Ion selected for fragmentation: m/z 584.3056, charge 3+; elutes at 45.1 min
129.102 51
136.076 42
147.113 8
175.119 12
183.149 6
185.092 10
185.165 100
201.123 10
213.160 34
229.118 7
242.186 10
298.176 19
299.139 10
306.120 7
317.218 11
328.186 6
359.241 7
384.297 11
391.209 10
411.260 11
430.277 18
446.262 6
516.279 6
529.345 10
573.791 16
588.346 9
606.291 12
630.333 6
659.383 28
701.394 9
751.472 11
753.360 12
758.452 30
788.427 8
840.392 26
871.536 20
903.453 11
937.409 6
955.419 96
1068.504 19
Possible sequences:
1. IKVC[Trioxidation]IDKDSGDVAALR [0.85]
Modifications: trioxidation on C4
Elemental formula: C72H127N21O27S
Calculated mass: 1749.8931 Da
Intensity explained: 15%
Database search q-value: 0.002
From protein: Signal transducer and activator of transcription 3 (Stat3, P42227)
Protein positions: 364-379
Protein's organism: Mus musculus
Annotated peaks: 175.119: y1, 242.186: b2, 359.241: y3, 430.277: y4, 516.279: y10(2+), 529.345: y5, 573.791: y11(2+), 630.333: y12(2+), 701.394: y7, 788.427: y8, 903.453: y9

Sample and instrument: Organism of origin: Mus musculus. Conditions of this sample: strain: T. gondii ME49 expressing GFP and luciferase; material: bone marrow-derived dendritic cells; treatment: Toxoplasma gondii infection; time: 2 h post-infection. The peptides result from digestion with trypsin. Spectra from Q Exactive HF, fragmentation method HCD.